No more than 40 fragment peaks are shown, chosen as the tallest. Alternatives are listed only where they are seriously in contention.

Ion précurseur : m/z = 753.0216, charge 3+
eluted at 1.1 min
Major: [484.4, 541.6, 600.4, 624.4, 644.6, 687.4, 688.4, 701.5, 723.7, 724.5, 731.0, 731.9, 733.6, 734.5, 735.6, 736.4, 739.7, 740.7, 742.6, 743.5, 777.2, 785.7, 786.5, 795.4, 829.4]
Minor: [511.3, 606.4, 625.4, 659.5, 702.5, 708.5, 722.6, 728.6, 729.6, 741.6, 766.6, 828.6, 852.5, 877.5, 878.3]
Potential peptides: {"SADSSYLAGP(+15.99)DDIYVSPSQIR": "very low"}
Fragment matches: 600.4 = y5, 687.4 = y6, 688.4 = y6 13C, 786.5 = y7, 795.4 = b8, 829.4 = b16^2, 852.5 = b9

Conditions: The proteins had been digested by trypsin. Source instrument: LTQ Orbitrap Velos. MS2 resolution: low (0.5 m/z tolerance).